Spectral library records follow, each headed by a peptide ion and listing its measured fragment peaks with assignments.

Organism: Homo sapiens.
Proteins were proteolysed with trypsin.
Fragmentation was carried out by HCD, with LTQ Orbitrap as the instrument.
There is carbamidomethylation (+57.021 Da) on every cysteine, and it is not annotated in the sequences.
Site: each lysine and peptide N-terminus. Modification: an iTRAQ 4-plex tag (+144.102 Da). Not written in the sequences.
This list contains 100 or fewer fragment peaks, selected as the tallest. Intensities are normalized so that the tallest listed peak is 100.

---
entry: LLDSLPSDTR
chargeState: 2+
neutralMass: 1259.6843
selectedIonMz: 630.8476
Mz: [100.05,101.09,112.08,112.09,119.05,120.08,130.06,132.08,136.08,141.07,141.10,142.09,144.08,145.11,155.08,157.11,158.09,167.08,169.13,172.11,173.09,175.12,185.09,197.13,198.09,199.11,213.09,214.13,214.17,215.11,216.18,217.12,232.13,232.14,241.13,244.18,246.19,258.16,258.19,259.14,276.17,291.22,301.16,319.18,330.14,347.17,362.25,371.28,373.22,386.25,388.30,390.29,402.25,404.27,414.25,428.25,432.26,454.28,471.31,486.30,486.78,487.34,491.33,505.24,530.34,533.25,540.33,544.36,555.32,558.25,558.34,562.37,567.33,573.34,575.28,615.35,618.33,621.84,648.27,653.41,658.43,668.41,671.42,677.40,686.42,688.36,702.39,706.40,715.39,717.39,725.43,730.37,764.43,775.40,777.31,890.42,985.53,1003.50,1019.44,1031.48]
i: [6,10,3,9,3,3,3,4,6,4,4,3,9,28,3,6,24,4,3,11,10,40,3,4,8,3,4,3,3,18,3,3,4,55,7,6,4,8,10,18,100,46,5,7,4,6,7,3,6,4,4,19,11,11,9,7,18,5,8,92,3,9,10,8,3,39,13,3,18,6,9,8,5,17,29,11,5,5,5,13,6,19,4,6,7,6,4,4,4,3,9,22,5,35,4,8,7,7,3,3]
annotation: [null,null,null,"Imm-R-NH3",null,null,null,null,null,null,null,null,null,"cleaved tag",null,"y1-H2O","y1-NH3","int PS-H2O",null,null,null,"y1","int PS",null,null,null,null,null,null,null,null,null,null,null,null,null,null,"y2-H2O","b1","y2-NH3","y2",null,null,null,null,null,null,"b2",null,null,null,null,null,null,null,null,null,null,null,"b3",null,null,null,null,null,null,null,null,"b4-H2O","y5-NH3",null,null,null,"b4","y5",null,null,"precursor-H2O++",null,null,"a5","b5-H2O",null,null,"b5","y6",null,null,null,null,null,null,null,"y7",null,"y8","b8","y9",null,null]
Confidence: 99%

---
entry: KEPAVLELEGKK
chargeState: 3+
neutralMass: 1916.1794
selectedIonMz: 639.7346
Mz: [101.09,103.05,110.07,120.08,122.07,128.07,130.07,130.09,132.08,135.07,136.08,139.05,141.07,141.10,142.07,142.09,144.08,145.11,147.07,148.88,156.10,159.09,160.08,163.12,167.09,169.08,169.10,170.06,170.10,171.09,173.52,175.12,185.09,204.13,228.18,235.14,236.09,240.13,242.11,270.12,282.12,291.21,297.64,306.65,310.72,322.21,339.14,339.19,343.73,348.24,355.15,357.72,362.25,364.16,375.24,383.66,384.17,388.27,390.21,392.67,393.26,402.21,402.25,407.26,409.25,419.20,431.78,463.80,466.77,475.34,476.33,479.25,491.17,504.26,516.26,521.88,546.35,553.35,570.27,582.27,606.20,612.28,620.44,625.27,634.07,634.81,635.31,663.22,686.43,686.93,714.44,727.31,749.48,762.29,782.32,784.33,813.51,814.51,883.40,887.55]
i: [11,11,22,12,6,10,100,11,55,16,9,6,12,20,17,20,38,27,12,11,16,24,6,10,27,12,13,22,12,10,13,13,7,9,7,8,44,9,6,18,30,69,6,19,14,26,6,9,15,8,25,25,9,18,10,13,18,18,11,34,21,10,23,18,8,9,39,11,17,11,10,8,7,7,9,12,20,6,12,10,7,14,24,8,13,7,9,14,8,11,15,19,10,8,7,67,8,11,26,6]
annotation: [null,null,null,null,null,null,null,null,null,null,null,null,null,null,null,null,null,"cleaved tag",null,null,null,null,null,null,null,null,null,null,null,null,null,null,null,null,null,null,null,null,null,null,null,"y1",null,null,"y3++","b3++",null,null,null,null,null,"b4++",null,null,"y4++",null,null,null,null,null,null,null,null,"b5++",null,null,"y5++","b6++",null,null,null,null,null,null,null,null,"b2",null,null,null,null,null,"y3",null,"precursor-NH3+++",null,null,null,"y10++",null,"b4",null,"y4",null,null,null,"b5",null,null,null]
Confidence: 99%